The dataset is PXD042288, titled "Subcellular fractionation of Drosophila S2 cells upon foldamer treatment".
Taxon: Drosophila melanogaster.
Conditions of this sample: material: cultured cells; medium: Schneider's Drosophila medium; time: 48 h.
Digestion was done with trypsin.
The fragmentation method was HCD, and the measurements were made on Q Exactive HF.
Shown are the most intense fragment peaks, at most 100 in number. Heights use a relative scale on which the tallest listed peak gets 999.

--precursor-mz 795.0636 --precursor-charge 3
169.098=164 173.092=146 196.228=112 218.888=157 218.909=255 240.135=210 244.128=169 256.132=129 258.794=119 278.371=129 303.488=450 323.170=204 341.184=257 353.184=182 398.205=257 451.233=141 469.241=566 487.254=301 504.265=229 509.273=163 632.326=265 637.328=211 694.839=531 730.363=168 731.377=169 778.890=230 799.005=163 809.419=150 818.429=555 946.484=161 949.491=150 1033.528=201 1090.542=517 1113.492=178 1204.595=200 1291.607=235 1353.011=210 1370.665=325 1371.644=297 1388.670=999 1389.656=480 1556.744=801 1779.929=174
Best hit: TATAAAPAATPAPSNGSQSVQDLEK [almost certain, 99%]
Modifications: none | Elemental formula: C99H163N29O39
Ions assigned: 504.265 is y4 | 632.326 is y5 | 818.429 is y7 | 946.484 is y8 | 1033.528 is y9 | 1090.542 is y10 | 1204.595 is y11 | 1291.607 is y12 | 1388.670 is y13 | 694.839 is y13^2+ | 730.363 is y14^2+ | 1556.744 is y15 | 778.890 is y15^2+ | 173.092 is b2 | 487.254 is b6 | 244.128 is y4-17^2+ | 1370.665 is y13-18 | 1371.644 is y13-17 | 256.132 is b3-18 | 398.205 is b5-18 | 469.241 is b6-18 | 637.328 is b8-18 | 809.419 is b10-18 | 169.098 is int(AP) | 240.135 is int(AAP) | 341.184 is int(PAAT) | 353.184 is int(PAPS) | 509.273 is int(PAATPA)